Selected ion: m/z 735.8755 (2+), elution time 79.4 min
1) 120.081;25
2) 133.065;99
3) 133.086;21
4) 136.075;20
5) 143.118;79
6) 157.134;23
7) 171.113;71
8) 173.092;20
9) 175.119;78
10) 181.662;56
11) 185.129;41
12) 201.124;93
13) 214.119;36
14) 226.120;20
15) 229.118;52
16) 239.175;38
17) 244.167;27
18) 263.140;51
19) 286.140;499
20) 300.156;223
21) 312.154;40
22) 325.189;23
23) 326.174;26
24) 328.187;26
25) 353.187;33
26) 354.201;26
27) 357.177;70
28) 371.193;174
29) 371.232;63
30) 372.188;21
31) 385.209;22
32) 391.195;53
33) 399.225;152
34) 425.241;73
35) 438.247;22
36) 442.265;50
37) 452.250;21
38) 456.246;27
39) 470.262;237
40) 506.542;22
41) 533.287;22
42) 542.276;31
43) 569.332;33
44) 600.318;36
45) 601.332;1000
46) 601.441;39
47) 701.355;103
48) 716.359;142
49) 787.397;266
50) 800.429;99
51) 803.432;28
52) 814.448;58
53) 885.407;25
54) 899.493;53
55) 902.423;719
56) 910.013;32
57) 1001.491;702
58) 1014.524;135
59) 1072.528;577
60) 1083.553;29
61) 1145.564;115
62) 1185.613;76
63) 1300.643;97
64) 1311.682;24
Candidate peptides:
1. VADLAVDADPLSER (99%)
Elemental formula: C62H103N17O24; Monoisotopic mass: 1469.7362 Da; Bonds covered: 10 of 13; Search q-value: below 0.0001; Protein match: Nicotinate-nucleotide--dimethylbenzimidazole phosphoribosyltransferase (cobT, P9WP85); Species: Mycobacterium tuberculosis; Neutral mass: 1469.736 Da; Residues whose order the peaks leave open: V1-A2, P10-L11, S12-E13
Peak identities: 601.33 y5; 902.42 y8; 1001.49 y9; 1072.53 y10; 286.14 b3; 787.40 y7; 470.26 b5; 300.16 int(ADL); 371.19 int(ADLA); 399.23 b4; 716.36 y6; 1300.64 y12; 201.12 int(LS); 143.12 a2; 175.12 y1; 1185.61 y11; 171.11 b2; 357.18 int(AVDA); 371.23 a4; 391.20 y3; 229.12 int(DL); 442.27 a5; 185.13 int(LA); 569.33 b6; 326.17 int(DPL); 157.13 int(LA-28); 452.25 b5-18

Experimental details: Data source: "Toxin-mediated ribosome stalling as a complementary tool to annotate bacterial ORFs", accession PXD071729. Sample source (organism): Mycobacterium tuberculosis H37Rv. The peptides come from proteins digested with trypsin. The experiment used Orbitrap Eclipse as its mass spectrometer.